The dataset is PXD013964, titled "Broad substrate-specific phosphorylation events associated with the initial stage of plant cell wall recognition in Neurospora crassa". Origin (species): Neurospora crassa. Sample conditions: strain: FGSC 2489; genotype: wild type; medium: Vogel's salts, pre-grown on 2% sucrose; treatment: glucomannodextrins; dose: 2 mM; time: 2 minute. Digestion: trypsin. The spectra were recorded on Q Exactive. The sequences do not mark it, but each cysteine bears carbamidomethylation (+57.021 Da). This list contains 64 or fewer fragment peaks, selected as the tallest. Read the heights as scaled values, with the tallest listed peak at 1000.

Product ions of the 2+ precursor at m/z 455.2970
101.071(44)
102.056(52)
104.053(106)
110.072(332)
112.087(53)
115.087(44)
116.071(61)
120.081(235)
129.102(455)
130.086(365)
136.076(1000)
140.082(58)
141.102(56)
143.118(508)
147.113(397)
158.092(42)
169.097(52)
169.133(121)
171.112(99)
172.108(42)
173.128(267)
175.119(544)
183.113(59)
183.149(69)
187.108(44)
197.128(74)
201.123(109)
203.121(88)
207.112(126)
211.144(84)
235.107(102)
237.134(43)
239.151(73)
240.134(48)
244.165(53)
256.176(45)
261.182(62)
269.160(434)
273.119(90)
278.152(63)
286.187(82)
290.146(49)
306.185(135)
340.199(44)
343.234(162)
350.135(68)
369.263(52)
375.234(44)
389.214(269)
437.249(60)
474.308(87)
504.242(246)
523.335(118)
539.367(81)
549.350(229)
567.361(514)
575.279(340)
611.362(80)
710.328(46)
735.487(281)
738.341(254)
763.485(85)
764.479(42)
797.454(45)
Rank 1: VRLPTPVK
Est. probability: 95%
Competing matches: none
Chemical formula: C42H76N12O10; Share of listed intensity explained: 28%; From protein: Large ribosomal subunit protein uL1m (mrpl1, Q1K699); Protein's organism: Neurospora crassa; Measured neutral mass: 908.579 Da; Order not fixed by the main ion series: V1-R2, P4-T5, P6-V7
Annotated peaks:
112.087 Imm-R-NH3
129.102 y1-H2O
130.086 y1-NH3
147.113 y1
239.151 b2-NH3
256.176 b2
343.234 y3
369.263 b3
539.367 a5
549.350 b5-H2O
567.361 b5
735.487 a7
763.485 b7